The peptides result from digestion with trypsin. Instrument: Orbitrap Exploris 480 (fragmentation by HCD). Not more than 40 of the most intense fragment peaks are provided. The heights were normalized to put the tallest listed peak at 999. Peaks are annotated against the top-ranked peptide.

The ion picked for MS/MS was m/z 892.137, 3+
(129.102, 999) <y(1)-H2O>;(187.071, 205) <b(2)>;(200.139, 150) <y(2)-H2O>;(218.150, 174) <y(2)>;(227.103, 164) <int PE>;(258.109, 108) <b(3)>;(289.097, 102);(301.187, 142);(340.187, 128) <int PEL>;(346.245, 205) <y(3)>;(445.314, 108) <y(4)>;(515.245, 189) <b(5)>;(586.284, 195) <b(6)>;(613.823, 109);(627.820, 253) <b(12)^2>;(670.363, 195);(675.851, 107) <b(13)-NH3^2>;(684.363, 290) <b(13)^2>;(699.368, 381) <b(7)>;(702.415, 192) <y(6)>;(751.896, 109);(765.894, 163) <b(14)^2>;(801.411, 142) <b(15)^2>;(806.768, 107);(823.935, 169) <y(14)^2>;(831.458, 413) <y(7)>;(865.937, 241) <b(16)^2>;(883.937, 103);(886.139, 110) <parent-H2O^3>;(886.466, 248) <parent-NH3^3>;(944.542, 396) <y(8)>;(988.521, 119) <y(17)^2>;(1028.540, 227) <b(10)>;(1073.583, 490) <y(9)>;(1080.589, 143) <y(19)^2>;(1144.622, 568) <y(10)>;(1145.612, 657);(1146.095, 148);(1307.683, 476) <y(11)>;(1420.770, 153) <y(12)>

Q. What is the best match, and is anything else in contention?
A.
1. DAAKEALKSNPELYAEIEEQVKAK [very high]

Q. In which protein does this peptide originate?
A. Protein RecA (recA, B2UPW5), residues 316 to 339.